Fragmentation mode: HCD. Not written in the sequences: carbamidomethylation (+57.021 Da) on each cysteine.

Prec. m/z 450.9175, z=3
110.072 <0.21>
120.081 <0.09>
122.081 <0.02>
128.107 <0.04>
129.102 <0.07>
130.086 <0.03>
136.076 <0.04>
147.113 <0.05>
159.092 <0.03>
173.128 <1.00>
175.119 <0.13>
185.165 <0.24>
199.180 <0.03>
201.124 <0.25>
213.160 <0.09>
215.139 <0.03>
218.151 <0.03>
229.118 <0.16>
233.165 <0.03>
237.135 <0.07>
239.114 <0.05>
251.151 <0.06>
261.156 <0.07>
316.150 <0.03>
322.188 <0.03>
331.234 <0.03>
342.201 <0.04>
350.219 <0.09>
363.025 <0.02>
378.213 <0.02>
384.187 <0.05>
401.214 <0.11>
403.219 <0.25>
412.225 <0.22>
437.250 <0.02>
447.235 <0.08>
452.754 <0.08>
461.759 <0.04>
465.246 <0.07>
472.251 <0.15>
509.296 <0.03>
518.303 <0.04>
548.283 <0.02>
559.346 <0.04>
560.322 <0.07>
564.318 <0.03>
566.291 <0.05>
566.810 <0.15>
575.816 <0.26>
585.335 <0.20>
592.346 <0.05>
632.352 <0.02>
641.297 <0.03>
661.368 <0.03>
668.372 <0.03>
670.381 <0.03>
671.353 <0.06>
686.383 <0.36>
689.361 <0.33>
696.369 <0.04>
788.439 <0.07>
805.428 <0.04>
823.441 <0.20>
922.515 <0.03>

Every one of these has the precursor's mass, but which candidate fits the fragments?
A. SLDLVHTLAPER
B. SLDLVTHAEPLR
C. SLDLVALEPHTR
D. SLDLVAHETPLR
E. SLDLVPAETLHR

A, SLDLVHTLAPER. Tally of matched b and y ions: 14 for A, 11 for B, 10 for C, 10 for D and 10 for E.

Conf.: 99%
Assignments:
175.12,y1 +R
401.21,y3 +PE
472.25,y4 +A
585.34,y5 +L
686.38,y6 +T
823.44,y7 +H
412.23,y7++
922.52,y8 +V
461.76,y8++
518.30,y9++ +L
575.82,y10++ +D
632.35,y11++ +L
201.12,b2 +SL
316.15,b3 +D
384.19,y3-NH3
668.37,y6-H2O
805.43,y7-H2O
403.22,y7-H2O++
452.75,y8-H2O++
509.30,y9-H2O++
566.81,y10-H2O++
173.13,a2
185.17,int. LV-CO
213.16,int. LV
215.14,int. TL
229.12,int. LD
237.14,int. VH
239.11,int. HT
342.20,int. LDL
350.22,int. LVH
465.25,int. DLVH
110.07,immonium H